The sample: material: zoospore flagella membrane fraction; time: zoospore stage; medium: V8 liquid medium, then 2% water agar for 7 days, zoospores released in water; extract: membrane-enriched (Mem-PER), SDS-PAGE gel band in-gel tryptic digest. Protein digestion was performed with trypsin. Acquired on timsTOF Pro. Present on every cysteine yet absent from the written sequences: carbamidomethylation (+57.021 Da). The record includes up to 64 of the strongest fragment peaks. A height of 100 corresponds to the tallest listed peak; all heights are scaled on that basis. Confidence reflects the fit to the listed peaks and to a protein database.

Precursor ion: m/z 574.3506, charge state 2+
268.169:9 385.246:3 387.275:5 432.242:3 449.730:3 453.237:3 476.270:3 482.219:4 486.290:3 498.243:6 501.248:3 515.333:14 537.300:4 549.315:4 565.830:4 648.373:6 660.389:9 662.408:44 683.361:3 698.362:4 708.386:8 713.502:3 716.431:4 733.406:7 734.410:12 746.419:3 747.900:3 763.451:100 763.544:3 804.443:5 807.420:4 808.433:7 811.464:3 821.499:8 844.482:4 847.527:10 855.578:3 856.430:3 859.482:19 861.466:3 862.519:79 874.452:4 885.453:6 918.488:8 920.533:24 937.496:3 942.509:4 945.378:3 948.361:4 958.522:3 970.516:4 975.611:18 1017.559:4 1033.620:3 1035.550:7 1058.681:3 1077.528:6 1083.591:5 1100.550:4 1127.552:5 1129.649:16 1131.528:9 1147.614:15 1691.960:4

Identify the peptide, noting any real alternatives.
ATIVTFQVLR
Conf.: 99%

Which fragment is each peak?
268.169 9 b3-H2O
385.246 3 b4
387.275 5 y3
432.242 3 n/a
449.730 3 n/a
453.237 3 n/a
476.270 3 n/a
482.219 4 n/a
486.290 3 b5
498.243 6 n/a
501.248 3 n/a
515.333 14 y4
537.300 4 n/a
549.315 4 n/a
565.830 4 precursor-NH3²⁺
648.373 6 n/a
660.389 9 n/a
662.408 44 y5
683.361 3 n/a
698.362 4 n/a
708.386 8 n/a
713.502 3 n/a
716.431 4 n/a
733.406 7 n/a
734.410 12 n/a
746.419 3 y6-NH3
747.900 3 n/a
763.451 100 y6
763.544 3 n/a
804.443 5 n/a
807.420 4 n/a
808.433 7 n/a
811.464 3 n/a
821.499 8 n/a
844.482 4 n/a
847.527 10 n/a
855.578 3 n/a
856.430 3 n/a
859.482 19 n/a
861.466 3 n/a
862.519 79 y7
874.452 4 n/a
885.453 6 n/a
918.488 8 n/a
920.533 24 n/a
937.496 3 n/a
942.509 4 n/a
945.378 3 n/a
948.361 4 n/a
958.522 3 n/a
970.516 4 n/a
975.611 18 y8
1017.559 4 n/a
1033.620 3 n/a
1035.550 7 n/a
1058.681 3 n/a
1077.528 6 n/a
1083.591 5 n/a
1100.550 4 n/a
1127.552 5 n/a
1129.649 16 n/a
1131.528 9 n/a
1147.614 15 n/a
1691.960 4 n/a

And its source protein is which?
Ankyrin-2 (AM587_10009679, A0A0W8D0X3), residues 64 to 73 (not unique: other genes encoding it, 1).

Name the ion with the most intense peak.
m/z 763.451 is assigned as y6, that is, the last 6 residues (TFQVLR), charge 1+.

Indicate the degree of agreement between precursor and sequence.
Compared with the calculated m/z (574.3453), the error amounts to +9.2 ppm.